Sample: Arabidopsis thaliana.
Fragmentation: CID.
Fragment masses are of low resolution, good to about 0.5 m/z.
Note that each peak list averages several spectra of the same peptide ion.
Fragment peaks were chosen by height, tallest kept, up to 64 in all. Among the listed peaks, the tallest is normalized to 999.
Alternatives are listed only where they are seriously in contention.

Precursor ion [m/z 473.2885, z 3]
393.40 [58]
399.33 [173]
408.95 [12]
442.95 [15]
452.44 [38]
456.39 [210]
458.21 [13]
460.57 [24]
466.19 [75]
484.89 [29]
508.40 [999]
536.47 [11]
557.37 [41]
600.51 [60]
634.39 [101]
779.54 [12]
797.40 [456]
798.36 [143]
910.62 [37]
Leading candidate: [iTRAQ8plex]-LSEYIGK[iTRAQ8plex]
Reliability: 95%
Modifications: an iTRAQ 8-plex tag on the N-terminus and an iTRAQ 8-plex tag on K7 | Matched intensity: 76% | Bond coverage: 3 of 6
Assignments: 399.33: b4++, 508.40: y2+, 634.39: b3+, 797.40: b4+, 798.36: b4+ isotope, 910.62: b5+